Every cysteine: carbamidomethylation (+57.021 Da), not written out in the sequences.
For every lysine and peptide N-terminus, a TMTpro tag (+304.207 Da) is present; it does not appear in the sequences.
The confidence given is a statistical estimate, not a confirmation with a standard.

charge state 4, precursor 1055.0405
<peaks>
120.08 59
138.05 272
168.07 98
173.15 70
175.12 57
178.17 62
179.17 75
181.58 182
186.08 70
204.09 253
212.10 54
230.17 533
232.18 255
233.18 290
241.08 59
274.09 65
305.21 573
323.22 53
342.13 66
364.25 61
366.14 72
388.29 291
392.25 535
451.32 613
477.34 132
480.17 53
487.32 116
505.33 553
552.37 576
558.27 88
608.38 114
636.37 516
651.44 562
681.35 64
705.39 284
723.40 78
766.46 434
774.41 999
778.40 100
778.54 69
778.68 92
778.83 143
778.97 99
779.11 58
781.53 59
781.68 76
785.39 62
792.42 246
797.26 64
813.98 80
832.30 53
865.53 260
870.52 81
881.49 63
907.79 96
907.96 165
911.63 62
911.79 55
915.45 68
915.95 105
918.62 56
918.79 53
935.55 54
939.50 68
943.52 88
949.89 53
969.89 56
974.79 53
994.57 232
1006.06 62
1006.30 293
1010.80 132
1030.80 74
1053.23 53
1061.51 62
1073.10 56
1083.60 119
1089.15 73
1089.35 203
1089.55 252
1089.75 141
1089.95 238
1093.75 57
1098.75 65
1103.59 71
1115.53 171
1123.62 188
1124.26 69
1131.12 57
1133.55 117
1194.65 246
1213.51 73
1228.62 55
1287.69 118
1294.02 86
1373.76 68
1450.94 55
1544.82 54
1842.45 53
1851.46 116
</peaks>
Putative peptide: SLMSS[+79.9663]PEDLT[+79.9663]KDFEELKAEEVDVTK [secure]
Modifications: phosphorylation on S5 and phosphorylation on T10 | Precursor error: +0.7 ppm | Matched intensity: 44% | From protein: Microtubule-associated protein 1B (MAP1B, P46821) | Residues whose order the peaks leave open: S5-D12, F13-E15
Peaks accounted for:
- 120.08: Imm-F
- 305.21: cleaved tag
- 342.13: int(PED)
- 364.25: a1
- 392.25: b1
- 451.32: y1
- 477.34: a2
- 487.32: b2-H2O
- 505.33: b2
- 552.37: y2
- 608.38: a3
- 636.37: b3
- 651.44: y3
- 705.39: b4-H2O
- 723.40: b4
- 766.46: y4
- 792.42: b5-H3PO4
- 813.98: y9++
- 865.53: y5
- 870.52: y10++
- 994.57: y6
- 1073.10: y13++
- 1123.62: y7
- 1133.55: b8-H3PO4
- 1194.65: y8
- 1213.51: b8-H2O

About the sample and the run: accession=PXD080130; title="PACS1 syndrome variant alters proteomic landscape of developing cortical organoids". The sample derives from Homo sapiens. The sample: material: cortical organoids. The proteins underwent trypsin digestion. Mass spectrometer Orbitrap Fusion Lumos, fragmentation HCD.